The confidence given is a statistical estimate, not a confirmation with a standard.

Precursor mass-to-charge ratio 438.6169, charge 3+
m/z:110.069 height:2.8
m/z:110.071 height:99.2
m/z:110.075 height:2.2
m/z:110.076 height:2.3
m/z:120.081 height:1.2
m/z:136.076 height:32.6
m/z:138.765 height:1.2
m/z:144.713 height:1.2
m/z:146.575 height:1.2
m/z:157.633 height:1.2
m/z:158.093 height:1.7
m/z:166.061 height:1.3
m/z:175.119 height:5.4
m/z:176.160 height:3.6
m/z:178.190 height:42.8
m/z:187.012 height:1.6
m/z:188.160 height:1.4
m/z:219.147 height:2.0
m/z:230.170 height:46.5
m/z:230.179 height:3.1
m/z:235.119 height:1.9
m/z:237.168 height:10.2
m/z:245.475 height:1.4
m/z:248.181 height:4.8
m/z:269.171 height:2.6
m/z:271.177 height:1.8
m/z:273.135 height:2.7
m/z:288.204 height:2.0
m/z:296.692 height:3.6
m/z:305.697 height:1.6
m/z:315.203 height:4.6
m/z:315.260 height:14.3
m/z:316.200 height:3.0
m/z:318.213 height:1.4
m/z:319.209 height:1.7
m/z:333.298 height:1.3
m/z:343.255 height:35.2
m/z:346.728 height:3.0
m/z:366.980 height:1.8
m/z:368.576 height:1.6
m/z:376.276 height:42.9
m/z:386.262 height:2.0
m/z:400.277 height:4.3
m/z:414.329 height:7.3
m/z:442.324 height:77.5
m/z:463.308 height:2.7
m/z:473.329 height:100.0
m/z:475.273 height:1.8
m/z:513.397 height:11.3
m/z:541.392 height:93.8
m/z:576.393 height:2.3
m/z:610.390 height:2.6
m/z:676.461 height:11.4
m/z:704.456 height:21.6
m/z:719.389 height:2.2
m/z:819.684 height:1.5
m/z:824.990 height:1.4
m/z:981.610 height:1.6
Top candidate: [+229.1629]-IVVYHPK[+229.1629]
ID confidence: high, 98%
Other contenders: n/a
PTMs: a TMT 6/10/11-plex tag on the N-terminus and a TMT 6/10/11-plex tag on K7
Formula: C58[13C]8H106N12[15N]2O13
Mass error: +1.2 ppm
Share of listed intensity explained: 82%
Backbone bonds with an ion: 6 of 6
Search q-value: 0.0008
Residues whose order the peaks leave open: none
Matched peaks: imm. H (110.071), imm. Y (136.076), cleaved tag (230.170), HP internal (235.119), y2++ (237.168), y3++ (305.697), a1 (315.260), b1 (343.255), y1 (376.276), a2 (414.329), b2 (442.324), y2 (473.329), a3 (513.397), b3 (541.392), y3 (610.390), a4 (676.461), b4 (704.456)

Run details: The sample analysed here came from Homo sapiens. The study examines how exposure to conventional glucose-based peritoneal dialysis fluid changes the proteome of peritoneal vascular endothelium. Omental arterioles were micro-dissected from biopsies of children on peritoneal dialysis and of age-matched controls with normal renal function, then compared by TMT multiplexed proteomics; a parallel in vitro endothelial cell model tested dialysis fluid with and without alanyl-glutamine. Proteolysis: trypsin. The mass spectrometer used was Q Exactive, with HCD as the fragmentation method.